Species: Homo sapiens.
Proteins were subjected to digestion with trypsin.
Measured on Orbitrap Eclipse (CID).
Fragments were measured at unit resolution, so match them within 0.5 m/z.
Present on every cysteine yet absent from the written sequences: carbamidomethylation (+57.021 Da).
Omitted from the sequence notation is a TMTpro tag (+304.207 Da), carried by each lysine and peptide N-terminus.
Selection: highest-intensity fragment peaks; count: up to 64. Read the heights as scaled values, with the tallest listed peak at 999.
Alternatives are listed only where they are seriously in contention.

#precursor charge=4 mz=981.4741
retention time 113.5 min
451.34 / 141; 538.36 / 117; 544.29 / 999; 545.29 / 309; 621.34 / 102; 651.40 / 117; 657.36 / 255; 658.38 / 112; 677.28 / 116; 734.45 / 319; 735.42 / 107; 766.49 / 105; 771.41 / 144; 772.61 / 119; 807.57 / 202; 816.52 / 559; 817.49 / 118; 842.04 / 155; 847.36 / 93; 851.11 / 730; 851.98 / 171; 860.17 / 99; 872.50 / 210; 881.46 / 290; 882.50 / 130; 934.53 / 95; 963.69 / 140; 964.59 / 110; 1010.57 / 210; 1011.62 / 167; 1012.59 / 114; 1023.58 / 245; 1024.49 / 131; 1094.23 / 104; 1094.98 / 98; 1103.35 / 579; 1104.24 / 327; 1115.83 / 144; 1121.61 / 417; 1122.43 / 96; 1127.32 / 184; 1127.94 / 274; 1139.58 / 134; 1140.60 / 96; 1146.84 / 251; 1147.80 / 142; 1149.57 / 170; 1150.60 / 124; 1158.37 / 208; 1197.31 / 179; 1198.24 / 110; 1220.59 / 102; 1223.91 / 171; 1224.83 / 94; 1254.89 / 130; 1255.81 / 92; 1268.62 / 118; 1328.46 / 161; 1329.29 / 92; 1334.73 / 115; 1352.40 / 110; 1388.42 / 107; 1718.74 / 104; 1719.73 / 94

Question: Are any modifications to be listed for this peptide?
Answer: Yes. Present: oxidation on M9.

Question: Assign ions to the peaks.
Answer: 544.29: y5 | 657.36: y6 +L | 771.41: y7 +N | 872.50: y8 +T | 1149.57: y10 +NY | 1220.59: y11 +A | 1103.35: y21 2+ | 1146.84: y22 2+ +S | 1197.31: y23 2+ +T | 1254.89: y24 2+ +D | 1328.46: y25 2+ +M(+15.99) | 621.34: b3 +NMA | 734.45: b4 +L | 881.46: b5 +F | 1010.57: b6 +E | 1139.58: b7 +E | 1268.62: b8 +E | 816.52: b11 2+ +M(+15.99)DT | 1718.74: b12 +S | 1223.91: b19 2+ | 1352.40: b22 2+ +SGL | 1094.23: y21-H2O 2+ | 1121.61: b7-H2O | 545.29: y5 M+1 | 658.38: y6 M+1 | 735.42: b4 M+1 | 882.50: b5 M+1 | 1011.62: b6 M+1 | 1122.43: b7-H2O M+1 | 1140.60: b7 M+1 | 1150.60: y10 M+1 | 1719.73: b12 M+1

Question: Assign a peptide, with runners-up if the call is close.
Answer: NMALFEEEM(+15.99)DTSPMVSSLLSGLANYTNLPQGSR
Reliability: very strong, 98%

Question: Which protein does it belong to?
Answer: Solute carrier family 12 member 5 (SLC12A5, Q9H2X9), residues 67 to 99.

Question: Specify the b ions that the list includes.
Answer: b3, b4, b5, b6, b7, b8, b11, b12, b19 and b22.

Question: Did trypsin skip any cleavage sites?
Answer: None were missed.